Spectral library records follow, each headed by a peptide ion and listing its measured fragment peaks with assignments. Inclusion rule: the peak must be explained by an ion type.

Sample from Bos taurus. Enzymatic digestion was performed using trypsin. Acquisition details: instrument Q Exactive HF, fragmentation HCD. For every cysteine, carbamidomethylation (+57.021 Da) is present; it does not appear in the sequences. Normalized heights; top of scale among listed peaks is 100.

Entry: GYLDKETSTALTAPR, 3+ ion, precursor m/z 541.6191
136.076	23.6% immonium Y;
145.098	5.4% internal TA-CO;
157.134	10.2% internal AL-CO;
173.093	6.2% internal TA;
175.119	20.6% y1;
185.128	5.1% internal AL;
193.097	62.5% a2;
221.092	21.0% b2;
255.145	22.8% y2-NH3;
272.171	20.0% y2;
326.181	4.7% y3-NH3;
343.209	26.7% y3;
444.256	100.0% y4;
486.257	5.6% internal LDKE;
539.330	6.6% y5-H2O;
557.339	54.2% y5;
610.366	4.1% y6-H2O;
628.377	25.5% y6;
688.335	4.0% b6-H2O;
706.332	6.0% b6;
729.422	10.6% y7;
789.383	4.0% b7-H2O;
807.390	7.0% b7;
816.452	6.7% y8;
876.405	5.0% b8-H2O;
894.418	4.6% b8;
917.498	10.1% y9;
977.452	6.0% b9-H2O;
1046.552	6.6% y10;
1066.500	5.3% b10
Posterior probability: 99%

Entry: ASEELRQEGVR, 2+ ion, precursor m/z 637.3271
112.086	9.5% immonium R-NH3;
131.081	10.2% a2;
141.065	6.8% b2-H2O;
158.092	19.3% y1-NH3;
159.076	19.0% b2;
175.119	100.0% y1;
189.087	7.2% internal SE-CO;
217.083	11.4% internal SE;
270.108	19.7% b3-H2O;
288.116	7.3% b3;
314.181	6.9% y3-NH3;
331.210	57.0% y3;
399.152	6.2% b4-H2O;
417.160	10.9% b4;
429.251	72.5% y7++;
460.247	9.9% y4;
493.773	31.0% y8++;
588.310	33.0% y5;
628.323	71.4% precursor-H2O++;
669.332	6.2% b6-NH3;
686.344	14.3% b6;
727.379	31.9% y6-NH3;
814.420	6.6% b7;
840.467	32.5% y7-NH3;
915.454	11.0% a8;
943.452	35.5% b8;
969.507	25.3% y8-NH3;
1000.474	25.1% b9;
1098.550	15.2% y9-NH3;
1099.544	48.2% b10;
1185.589	10.4% y10-NH3
Posterior probability: 99%

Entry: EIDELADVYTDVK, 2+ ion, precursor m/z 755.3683
129.102	20.4% y1-H2O;
136.075	12.9% immonium Y;
147.113	19.9% y1;
215.139	100.0% a2;
217.082	8.6% internal TD;
225.122	21.3% b2-H2O;
243.136	13.3% b2;
245.077	59.1% internal DE;
246.182	18.5% y2;
300.155	9.3% internal LAD;
340.150	36.2% b3-H2O;
358.159	21.8% b3;
361.205	9.1% y3;
380.145	9.0% internal YTD;
462.252	26.3% y4;
469.195	18.1% b4-H2O;
487.206	13.3% b4;
625.320	39.5% y5;
724.382	21.0% y6;
746.355	9.5% precursor-H2O++;
839.412	42.9% y7;
910.449	70.4% y8;
1023.539	32.9% y9;
1267.599	32.6% y11
Posterior probability: 99%